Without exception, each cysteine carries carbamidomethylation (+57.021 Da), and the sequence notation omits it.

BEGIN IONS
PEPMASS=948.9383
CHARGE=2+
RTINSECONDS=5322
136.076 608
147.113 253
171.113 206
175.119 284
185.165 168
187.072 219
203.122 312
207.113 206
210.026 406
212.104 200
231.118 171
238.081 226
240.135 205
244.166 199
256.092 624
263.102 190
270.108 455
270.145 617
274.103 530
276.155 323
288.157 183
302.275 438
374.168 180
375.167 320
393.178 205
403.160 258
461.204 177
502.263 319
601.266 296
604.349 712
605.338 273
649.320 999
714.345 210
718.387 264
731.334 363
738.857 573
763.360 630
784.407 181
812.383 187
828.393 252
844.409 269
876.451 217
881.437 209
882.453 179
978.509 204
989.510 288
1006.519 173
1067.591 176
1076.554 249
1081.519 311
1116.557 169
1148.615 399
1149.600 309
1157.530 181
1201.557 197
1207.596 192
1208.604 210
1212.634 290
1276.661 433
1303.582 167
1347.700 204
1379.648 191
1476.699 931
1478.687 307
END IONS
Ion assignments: y2 = 276.155, y5 = 649.320, y6 = 763.360, y7 = 876.451, y9 = 1076.554, y10 = 1207.596, y12 = 1379.648, y13 = 1476.699, y13++ = 738.857, y14++ = 812.383, b2 = 187.072, b3 = 274.103, b3-H2O = 256.092, b4-H2O = 403.160, PGD internal = 270.108, PFE internal = 374.168, PFEK internal = 502.263, PGDMSL internal = 601.266, y10 M+1 = 1208.604
Candidates:
#1 EGSFPGDMSLINPFEKE | 99%
Molecular formula: C84H125N19O29S
Precursor mass error: +0.5 ppm
Backbone bonds with an ion: 10 of 16
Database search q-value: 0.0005
From protein: Light harvesting complex protein (LHCP24, D7FIR0)
Location: 152-168
Taxon: Ectocarpus siliculosus

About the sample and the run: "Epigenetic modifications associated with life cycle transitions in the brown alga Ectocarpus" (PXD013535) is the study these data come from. Biological source: Ectocarpus siliculosus. Sample details: strain: Ec32; material: histones from isolated nuclei; extract: acid-extracted histones, SDS-PAGE gel band, protease digest. Peptides were produced with trypsin as the protease. Instrument used: Q Exactive HF-X. Fragmentation used: HCD.